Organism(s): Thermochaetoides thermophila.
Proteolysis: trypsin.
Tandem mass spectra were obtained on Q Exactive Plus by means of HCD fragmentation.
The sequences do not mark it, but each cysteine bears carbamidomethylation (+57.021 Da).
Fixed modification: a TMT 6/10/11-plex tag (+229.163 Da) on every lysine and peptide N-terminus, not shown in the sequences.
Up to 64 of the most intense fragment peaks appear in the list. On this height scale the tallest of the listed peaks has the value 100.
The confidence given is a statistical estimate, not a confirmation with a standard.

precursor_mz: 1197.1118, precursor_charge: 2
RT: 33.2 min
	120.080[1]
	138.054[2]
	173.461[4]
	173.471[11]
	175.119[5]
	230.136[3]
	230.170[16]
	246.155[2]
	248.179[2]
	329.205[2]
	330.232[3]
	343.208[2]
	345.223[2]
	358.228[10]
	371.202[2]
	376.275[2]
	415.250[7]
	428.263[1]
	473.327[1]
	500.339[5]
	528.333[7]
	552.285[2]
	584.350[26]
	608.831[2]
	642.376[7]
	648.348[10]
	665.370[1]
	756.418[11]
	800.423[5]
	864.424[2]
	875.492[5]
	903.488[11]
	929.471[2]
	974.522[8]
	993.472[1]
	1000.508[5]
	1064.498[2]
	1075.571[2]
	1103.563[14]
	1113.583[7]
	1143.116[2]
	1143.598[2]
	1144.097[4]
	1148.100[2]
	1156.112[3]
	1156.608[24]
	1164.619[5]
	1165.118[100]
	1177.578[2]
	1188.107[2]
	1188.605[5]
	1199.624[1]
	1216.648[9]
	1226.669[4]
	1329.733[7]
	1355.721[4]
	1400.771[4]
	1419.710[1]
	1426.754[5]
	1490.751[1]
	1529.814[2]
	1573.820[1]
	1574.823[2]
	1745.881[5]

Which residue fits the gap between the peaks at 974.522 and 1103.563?
They sit 129.041 apart, and that matches glutamate (E) (residue mass 129.043).

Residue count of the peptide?
Number of residues: 20.

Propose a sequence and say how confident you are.
- QGLNNFAEILAETDGVM[Oxidation]VAR (fairly confident, 90%)

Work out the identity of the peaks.
precursor-CH4SO²⁺ = 1165.118 | y6-CH4SO = 584.350 | intact tag = 230.170 | b8 = 1103.563 | b5 = 756.418 | b6 = 903.488 | y6 = 648.348 | b1 = 358.228 | b9 = 1216.648 | b7 = 974.522 | b3 = 528.333 | y11-CH4SO = 1113.583 | b10 = 1329.733 | b2 = 415.250 | b4 = 642.376 | y14-CH4SO = 1426.754 | precursor-NH3²⁺ = 1188.605 | y8-CH4SO = 800.423 | a6 = 875.492 | b14 = 1745.881 | y10-CH4SO = 1000.508 | y1 = 175.119 | a3 = 500.339 | y12-CH4SO = 1226.669 | b11 = 1400.771 | y13-CH4SO = 1355.721 | a1 = 330.232 | precursor-H2O²⁺ = 1188.107 | b12 = 1529.814 | y10 = 1064.498 | y9-CH4SO = 929.471 | y11 = 1177.578 | a8 = 1075.571 | y15-CH4SO+i = 1574.823 | y2 = 246.155 | y8 = 864.424 | y3 = 345.223 | y9 = 993.472 | y14 = 1490.751 | y13 = 1419.710 | imm(F) = 120.080 | b9-NH3 = 1199.624 | y4-CH4SO = 428.263 | y15-CH4SO = 1573.820

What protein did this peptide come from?
Pyruvate kinase (CTHT_0017880, G0S2N6, Chaetomium thermophilum), residues 258 to 277.

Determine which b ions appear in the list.
b1, b2, b3, b4, b5, b6, b7, b8, b9, b10, b11, b12 and b14.

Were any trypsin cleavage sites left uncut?
No missed cleavages.